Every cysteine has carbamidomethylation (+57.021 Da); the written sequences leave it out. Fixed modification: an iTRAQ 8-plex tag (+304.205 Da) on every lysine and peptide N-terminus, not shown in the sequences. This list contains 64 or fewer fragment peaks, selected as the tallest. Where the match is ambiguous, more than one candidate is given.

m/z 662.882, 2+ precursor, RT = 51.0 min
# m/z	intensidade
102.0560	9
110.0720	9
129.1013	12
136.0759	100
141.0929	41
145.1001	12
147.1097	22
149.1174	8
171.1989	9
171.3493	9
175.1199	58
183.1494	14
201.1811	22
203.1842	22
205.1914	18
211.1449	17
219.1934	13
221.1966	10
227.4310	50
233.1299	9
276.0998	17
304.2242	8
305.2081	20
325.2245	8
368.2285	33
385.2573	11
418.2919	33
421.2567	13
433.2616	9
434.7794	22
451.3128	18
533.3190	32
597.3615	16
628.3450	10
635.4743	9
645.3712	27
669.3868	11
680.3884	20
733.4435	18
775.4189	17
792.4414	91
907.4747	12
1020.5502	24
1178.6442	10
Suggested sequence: LDFPYPLR
Match confidence: very strong
PTMs: only the fixed ones | Formula: C57[13C]7H97N14[15N]O15 | Matched intensity: 50%
Fragment annotation:
ion	m/z
Imm-Y	136.0759
y6	792.4414
y1	175.1199
b1	418.2919
y3-NH3	368.2285
b2	533.3190
y5	645.3712
b3	680.3884
internal PL	211.1449
y6-NH3	775.4189
internal PL-CO	183.1494
y7	907.4747
y3	385.2573
y5-NH3	628.3450

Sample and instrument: Biological source: Capra hircus. Sample conditions: strain: Anhui white goat; material: ovary; itraq mix: prepubertal and pubertal ovaries. The proteins underwent trypsin digestion. For these measurements the instrument was Q Exactive HF.